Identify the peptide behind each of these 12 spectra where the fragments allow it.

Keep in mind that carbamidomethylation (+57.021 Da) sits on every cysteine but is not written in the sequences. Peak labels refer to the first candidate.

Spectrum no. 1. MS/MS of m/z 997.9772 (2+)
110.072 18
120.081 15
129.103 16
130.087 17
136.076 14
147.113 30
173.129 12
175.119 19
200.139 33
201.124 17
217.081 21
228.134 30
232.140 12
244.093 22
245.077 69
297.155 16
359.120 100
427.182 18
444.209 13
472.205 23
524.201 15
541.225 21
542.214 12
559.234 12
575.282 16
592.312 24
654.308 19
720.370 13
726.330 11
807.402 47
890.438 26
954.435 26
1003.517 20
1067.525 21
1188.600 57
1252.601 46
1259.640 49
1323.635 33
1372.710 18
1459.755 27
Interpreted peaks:
mz,ion
129.103,y1-H2O
130.087,y1-NH3
147.113,y1
173.129,internal-LS-CO
200.139,internal-NL-CO
201.124,internal-LS
217.081,a2
228.134,internal-NL
244.093,internal-EN
245.077,b2
359.120,b3
444.209,a4
472.205,b4
541.225,b5-H2O
542.214,b5-NH3
559.234,b5
575.282,y4-NH3
592.312,y4
654.308,b6-H2O
720.370,y5
726.330,b7-NH3
807.402,y6
890.438,y7-CH4SO
954.435,y7
1003.517,y8-CH4SO
1067.525,y8
1188.600,y10-CH4SO
1252.601,y10
1259.640,y11-CH4SO
1323.635,y11
1459.755,y13-CH4SO
Suggested sequence: DENLSLAGQLM(+15.99)SQW(+31.99)NIK
Certainty: 85%
Other possibilities: nothing close
Explained intensity: 86%; Backbone bonds with an ion: 12 of 16; Residues the ladder does not order: D1-E2, G8-Q9, W14-I16

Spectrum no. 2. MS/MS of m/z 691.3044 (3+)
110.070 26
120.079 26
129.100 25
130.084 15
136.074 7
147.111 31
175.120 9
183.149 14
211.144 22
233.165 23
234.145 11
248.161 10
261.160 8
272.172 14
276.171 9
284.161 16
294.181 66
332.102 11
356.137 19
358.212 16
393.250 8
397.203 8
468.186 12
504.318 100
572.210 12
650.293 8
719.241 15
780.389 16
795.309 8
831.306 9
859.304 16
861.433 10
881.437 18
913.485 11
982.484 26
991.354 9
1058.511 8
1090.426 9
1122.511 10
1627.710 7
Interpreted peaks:
mz,ion
110.070,imm(H)
120.079,imm(F)
130.084,y1-NH3
147.111,y1
276.171,y2-H2O
294.181,y2
356.137,b2
393.250,y3
572.210,b4
719.241,b5
780.389,y7
859.304,b7-H2O
881.437,y8
982.484,y9
991.354,b8
1090.426,b9
Suggested sequence: HW(+31.99)SEM(+15.99)GTNVTTSNGEVFK
Certainty: 90%
Other possibilities: nothing close
Explained intensity: 46%; Backbone bonds with an ion: 10 of 17; Residues the ladder does not order: H1-W2, S3-E4, G6-N8, S12-E15

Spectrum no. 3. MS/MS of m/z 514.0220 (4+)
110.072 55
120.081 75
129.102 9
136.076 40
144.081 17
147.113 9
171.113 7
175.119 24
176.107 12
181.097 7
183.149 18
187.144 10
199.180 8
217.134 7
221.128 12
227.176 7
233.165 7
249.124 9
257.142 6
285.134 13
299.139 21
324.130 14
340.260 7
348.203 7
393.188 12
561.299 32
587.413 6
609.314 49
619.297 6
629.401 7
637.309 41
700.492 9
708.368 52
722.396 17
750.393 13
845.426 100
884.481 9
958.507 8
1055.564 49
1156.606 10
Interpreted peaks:
mz,ion
110.072,imm(H)
120.081,imm(F)
171.113,a2
175.119,y1
181.097,b2-H2O
221.128,internal-FT-CO
249.124,internal-FT
257.142,internal-HF-CO
285.134,internal-HF
348.203,internal-PIH
393.188,b4
561.299,y5
609.314,a6
619.297,b6-H2O
637.309,b6
708.368,y6
722.396,a7
750.393,b7
845.426,y7
958.507,y8
1055.564,y9
1156.606,y10
Suggested sequence: PTHGPFIFTPIHFGSLER
Certainty: 99%
Other possibilities: nothing close
Explained intensity: 74%; Backbone bonds with an ion: 10 of 17; Residues the ladder does not order: P1-G4, P5-F6, G14-E17

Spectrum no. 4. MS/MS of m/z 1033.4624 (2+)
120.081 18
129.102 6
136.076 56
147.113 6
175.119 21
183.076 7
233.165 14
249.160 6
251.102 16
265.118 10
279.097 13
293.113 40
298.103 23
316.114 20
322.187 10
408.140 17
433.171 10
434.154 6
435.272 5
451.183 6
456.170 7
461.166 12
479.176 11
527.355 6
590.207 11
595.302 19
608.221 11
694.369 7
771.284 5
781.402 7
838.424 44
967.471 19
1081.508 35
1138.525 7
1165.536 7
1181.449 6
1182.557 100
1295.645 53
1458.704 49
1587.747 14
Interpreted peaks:
mz,ion
120.081,imm(F)
136.076,imm(Y)
175.119,y1
183.076,b2-H2O
251.102,internal-DY-CO
265.118,internal-YE-CO
279.097,internal-DY
293.113,internal-YE
298.103,b3-H2O
316.114,b3
322.187,y2
408.140,internal-DYE
435.272,y3
451.183,a4
461.166,b4-H2O
479.176,b4
590.207,b5-H2O
595.302,y4
608.221,b5
694.369,y5
771.284,b6
781.402,y6
838.424,y7
967.471,y8
1081.508,y9
1165.536,y10-NH3
1182.557,y10
1295.645,y11
1458.704,y12
1587.747,y13
Suggested sequence: EADYEYITNEGSVCIFR
Certainty: 99%
Other possibilities: nothing close
Explained intensity: 90%; Backbone bonds with an ion: 14 of 16; Residues the ladder does not order: E1-D3

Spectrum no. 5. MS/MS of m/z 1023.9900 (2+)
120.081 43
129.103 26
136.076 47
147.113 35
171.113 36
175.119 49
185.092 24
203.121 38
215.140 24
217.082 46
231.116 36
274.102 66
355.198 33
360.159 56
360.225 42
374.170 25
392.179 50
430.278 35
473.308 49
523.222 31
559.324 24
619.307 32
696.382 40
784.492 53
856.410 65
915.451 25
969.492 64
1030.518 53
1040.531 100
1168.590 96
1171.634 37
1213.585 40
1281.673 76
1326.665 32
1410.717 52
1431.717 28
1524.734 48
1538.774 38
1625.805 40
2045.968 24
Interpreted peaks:
mz,ion
120.081,imm(F)
175.119,y1
217.082,b2
274.102,b3
430.278,y4
559.324,y5
696.382,y6
856.410,y7
915.451,y17++
969.492,y8
1040.531,y9
1168.590,y10
1281.673,y11
1410.717,y12
1538.774,y14
1625.805,y15
2045.968,parent
Suggested sequence: SEGFSGAELQALCHEAALR via the M+1 peak
Certainty: 99%
Other possibilities: nothing close
Explained intensity: 50%; Backbone bonds with an ion: 14 of 18; Residues the ladder does not order: S1-E2, G6-A7, A16-L18

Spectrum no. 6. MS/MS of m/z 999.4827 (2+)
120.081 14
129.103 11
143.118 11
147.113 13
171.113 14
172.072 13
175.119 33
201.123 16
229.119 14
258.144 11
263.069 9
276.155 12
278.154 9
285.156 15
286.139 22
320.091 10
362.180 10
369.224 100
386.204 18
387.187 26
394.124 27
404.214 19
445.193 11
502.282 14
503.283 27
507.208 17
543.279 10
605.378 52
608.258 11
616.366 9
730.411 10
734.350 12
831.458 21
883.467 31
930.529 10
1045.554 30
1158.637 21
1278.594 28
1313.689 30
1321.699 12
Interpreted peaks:
mz,ion
129.103,y1-H2O
143.118,a2
147.113,y1
171.113,b2
258.144,y2-H2O
276.155,y2
320.091,internal-GM(+15.99)D
386.204,y3-H2O
387.187,y3-NH3
404.214,y3
503.283,y4
616.366,y5
730.411,y6
831.458,y7
930.529,y8
1045.554,y9
1158.637,y10
1321.699,y11
Suggested sequence: LGM(+15.99)DENYIDVTNLVQEK via the M+1 peak
Certainty: 99%
Other possibilities: nothing close
Explained intensity: 37%; Backbone bonds with an ion: 12 of 16; Residues the ladder does not order: L1-G2, M3-N6

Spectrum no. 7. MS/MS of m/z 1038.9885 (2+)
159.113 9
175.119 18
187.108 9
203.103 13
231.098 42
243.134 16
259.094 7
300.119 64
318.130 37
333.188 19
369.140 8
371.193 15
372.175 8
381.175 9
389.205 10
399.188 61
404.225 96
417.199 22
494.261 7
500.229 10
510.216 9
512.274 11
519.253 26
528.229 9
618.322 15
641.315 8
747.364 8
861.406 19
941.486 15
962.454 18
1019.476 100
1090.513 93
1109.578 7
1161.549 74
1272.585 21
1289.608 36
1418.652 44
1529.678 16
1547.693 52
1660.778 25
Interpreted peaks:
mz,ion
159.113,internal-SV-CO
175.119,y1
187.108,internal-SV
203.103,a2
231.098,b2
243.134,internal-IE
259.094,internal-EE
300.119,b3-H2O
318.130,b3
333.188,y3
372.175,internal-IEE
389.205,a4
399.188,b4-H2O
404.225,y4
417.199,b4
512.274,b5-H2O
519.253,y5
618.322,y6
641.315,b6-H2O
747.364,y7
861.406,y8
962.454,y9
1019.476,y10
1090.513,y11
1161.549,y12
1272.585,y13-NH3
1289.608,y13
1418.652,y14
1529.678,y15-H2O
1547.693,y15
1660.778,y16
Suggested sequence: TESVIEEQAAGTNEVDAGTR
Certainty: 75%
Other possibilities: nothing close

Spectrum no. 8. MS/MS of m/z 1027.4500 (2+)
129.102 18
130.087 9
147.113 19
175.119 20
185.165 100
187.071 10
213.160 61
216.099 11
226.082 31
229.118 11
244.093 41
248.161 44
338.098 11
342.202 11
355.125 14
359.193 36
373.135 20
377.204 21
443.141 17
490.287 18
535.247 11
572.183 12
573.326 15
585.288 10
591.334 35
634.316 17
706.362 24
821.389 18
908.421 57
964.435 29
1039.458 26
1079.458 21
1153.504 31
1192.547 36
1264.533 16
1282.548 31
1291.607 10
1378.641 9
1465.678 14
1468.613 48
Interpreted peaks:
mz,ion
129.102,y1-H2O
130.087,y1-NH3
147.113,y1
185.165,a2
187.071,internal-EG
213.160,b2
216.099,internal-EN-CO
226.082,internal-EN-H2O
229.118,internal-VE
244.093,internal-EN
248.161,y2
342.202,b3
355.125,internal-ENE-H2O
359.193,y3-H2O
373.135,internal-ENE
377.204,y3
490.287,y4
573.326,y5-H2O
585.288,b5
591.334,y5
706.362,y6
821.389,y7
908.421,y8
1039.458,y9
1153.504,y10
1264.533,y11-H2O
1282.548,y11
1468.613,y13
Suggested sequence: LVENEGEENMSDDTLETK via the M+1 peak
Certainty: 99%
Other possibilities: nothing close
Explained intensity: 79%; Backbone bonds with an ion: 14 of 17; Residues the ladder does not order: L1-V2, N4-E5, G6-E7

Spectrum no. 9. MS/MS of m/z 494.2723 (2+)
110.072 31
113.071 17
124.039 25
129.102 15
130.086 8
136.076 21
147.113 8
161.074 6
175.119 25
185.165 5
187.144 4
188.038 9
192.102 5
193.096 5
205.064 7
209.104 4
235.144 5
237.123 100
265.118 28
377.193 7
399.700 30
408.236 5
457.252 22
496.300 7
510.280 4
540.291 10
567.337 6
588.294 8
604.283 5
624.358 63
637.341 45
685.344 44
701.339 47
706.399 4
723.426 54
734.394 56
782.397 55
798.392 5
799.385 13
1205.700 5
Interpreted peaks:
mz,ion
110.072,imm(H)
136.076,imm(Y)
175.119,y1
209.104,internal-AH
237.123,a2
265.118,b2
408.236,y3-NH3
496.300,y4
567.337,y5
624.358,y6
706.399,y7-NH3
723.426,y7
Suggested sequence: TYVGAAHLR
Certainty: 99%
Other possibilities: nothing close
Explained intensity: 42%; Backbone bonds with an ion: 5 of 8; Residues the ladder does not order: T1-Y2, A6-L8

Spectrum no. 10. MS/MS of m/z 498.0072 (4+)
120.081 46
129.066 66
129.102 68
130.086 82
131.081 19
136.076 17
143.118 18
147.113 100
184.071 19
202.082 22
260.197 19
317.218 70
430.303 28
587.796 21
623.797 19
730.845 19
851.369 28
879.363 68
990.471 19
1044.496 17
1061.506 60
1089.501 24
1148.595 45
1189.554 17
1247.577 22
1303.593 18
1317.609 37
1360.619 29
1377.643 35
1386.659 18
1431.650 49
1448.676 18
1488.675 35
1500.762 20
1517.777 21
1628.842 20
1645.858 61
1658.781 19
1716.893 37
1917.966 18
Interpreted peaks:
mz,ion
129.066,b2
129.102,y1-H2O
130.086,y1-NH3
147.113,y1
184.071,internal-GGS-H2O
202.082,internal-GGS
260.197,y2
317.218,y3
430.303,y4
1148.595,y10
1317.609,b14
1431.650,b15
1500.762,y13-NH3
1628.842,y15-NH3
1645.858,y15
1716.893,y16
1917.966,y19
Suggested sequence: AGGSAGAQLQPLLDNQIGLK and a calcium ion in place of two protons (+37.947 Da), position not fixed by the fragments
Certainty: 90%
Other possibilities: nothing close

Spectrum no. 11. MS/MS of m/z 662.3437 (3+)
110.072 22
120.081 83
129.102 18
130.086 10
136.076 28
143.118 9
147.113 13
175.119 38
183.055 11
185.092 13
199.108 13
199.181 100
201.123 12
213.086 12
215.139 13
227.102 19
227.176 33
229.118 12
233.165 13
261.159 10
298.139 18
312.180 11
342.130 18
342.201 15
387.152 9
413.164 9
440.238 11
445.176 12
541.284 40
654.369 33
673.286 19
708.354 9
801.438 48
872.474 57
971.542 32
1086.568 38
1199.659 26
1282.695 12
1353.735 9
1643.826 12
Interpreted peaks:
mz,ion
110.072,imm(H)
120.081,imm(F)
175.119,y1
185.092,internal-DP-CO
199.108,internal-PE-CO
199.181,a2
201.123,internal-LD-CO
213.086,internal-DP
215.139,internal-LT
227.102,internal-PE
227.176,b2
229.118,internal-LD
233.165,internal-FL-CO
261.159,internal-FL
298.139,internal-PEA
312.180,y2
342.130,internal-DPE
342.201,b3
413.164,internal-DPEA
440.238,y3
445.176,internal-PEAM(+15.99)
541.284,y4
654.369,y5
673.286,internal-PEAM(+15.99)LD
801.438,y6
872.474,y7
971.542,y8
1086.568,y9
1199.659,y10
1282.695,y11-CH4SO
1353.735,y12-CH4SO
1643.826,y14
Suggested sequence: LLDPEAM(+15.99)LDVAFLTQHR
Certainty: 95%
Other possibilities: LLDP(+15.99)EAMLDVAFLTQHR (5%)
Explained intensity: 88%; Backbone bonds with an ion: 12 of 16; Residues the ladder does not order: P4-M7

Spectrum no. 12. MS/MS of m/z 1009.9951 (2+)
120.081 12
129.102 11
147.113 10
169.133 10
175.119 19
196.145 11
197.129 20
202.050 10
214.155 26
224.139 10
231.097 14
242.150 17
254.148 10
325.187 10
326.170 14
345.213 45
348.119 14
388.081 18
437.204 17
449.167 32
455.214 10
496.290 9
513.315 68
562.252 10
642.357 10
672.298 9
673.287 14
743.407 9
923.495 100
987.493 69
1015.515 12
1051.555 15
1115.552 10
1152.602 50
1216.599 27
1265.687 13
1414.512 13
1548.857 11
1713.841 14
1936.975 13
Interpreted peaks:
mz,ion
175.119,y1
214.155,a2
224.139,b2-H2O
231.097,internal-TE
242.150,b2
325.187,b3-H2O
326.170,b3-NH3
348.119,internal-EW(+31.99)
449.167,internal-TEW(+31.99)
455.214,b4-NH3
496.290,y4-NH3
513.315,y4
562.252,internal-LTEW(+31.99)
642.357,y5
672.298,b5-H2O
673.287,b5-NH3
743.407,y6
923.495,y8-CH4SO
987.493,y8
1051.555,y9-CH4SO
1115.552,y9
1152.602,y10-CH4SO
1216.599,y10
1265.687,y11-CH4SO
1713.841,y14-CH4SO
Suggested sequence: QLTEW(+31.99)ITQPM(+15.99)TEPQLR
Certainty: 85%
Other possibilities: nothing close
Explained intensity: 73%; Backbone bonds with an ion: 8 of 15; Residues the ladder does not order: Q1-L2, T3-I6, P9-M10, P13-L15

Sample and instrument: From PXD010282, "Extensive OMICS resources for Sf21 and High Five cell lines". The study covers Spodoptera frugiperda and Trichoplusia ni. Proteolysis was carried out with trypsin. Fragment m/z values are singly charged equivalents where a charge could be assigned, and as recorded otherwise.